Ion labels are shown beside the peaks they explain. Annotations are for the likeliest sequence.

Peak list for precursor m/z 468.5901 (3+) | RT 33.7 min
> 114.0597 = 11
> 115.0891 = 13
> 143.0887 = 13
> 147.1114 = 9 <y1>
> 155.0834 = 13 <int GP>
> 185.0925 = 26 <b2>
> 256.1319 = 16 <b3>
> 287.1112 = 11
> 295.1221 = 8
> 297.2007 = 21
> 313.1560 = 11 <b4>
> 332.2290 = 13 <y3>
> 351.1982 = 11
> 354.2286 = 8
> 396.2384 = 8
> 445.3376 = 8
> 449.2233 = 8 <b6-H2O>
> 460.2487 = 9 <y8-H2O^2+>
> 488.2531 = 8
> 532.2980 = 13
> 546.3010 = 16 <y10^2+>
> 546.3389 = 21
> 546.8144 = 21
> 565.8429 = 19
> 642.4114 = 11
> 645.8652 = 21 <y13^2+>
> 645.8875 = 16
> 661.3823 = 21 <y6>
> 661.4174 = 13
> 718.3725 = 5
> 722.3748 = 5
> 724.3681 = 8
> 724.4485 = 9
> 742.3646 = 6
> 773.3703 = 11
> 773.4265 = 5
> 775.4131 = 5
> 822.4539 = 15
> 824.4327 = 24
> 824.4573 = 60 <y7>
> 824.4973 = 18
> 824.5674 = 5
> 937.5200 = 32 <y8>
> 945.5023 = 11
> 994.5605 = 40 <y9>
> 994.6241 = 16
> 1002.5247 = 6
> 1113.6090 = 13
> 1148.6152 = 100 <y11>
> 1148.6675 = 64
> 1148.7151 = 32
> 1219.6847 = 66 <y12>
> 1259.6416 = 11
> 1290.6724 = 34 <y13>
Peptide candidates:
1. [+42.0106]-AAAGPGLYSEIGKK | 99%
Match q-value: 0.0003
Order not shown by the fragments: S9-I11, G12-K13

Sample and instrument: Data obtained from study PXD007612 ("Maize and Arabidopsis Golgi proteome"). The study covers Arabidopsis thaliana and Zea mays. Enzymatic digestion was performed using trypsin. Run on TripleTOF 5600.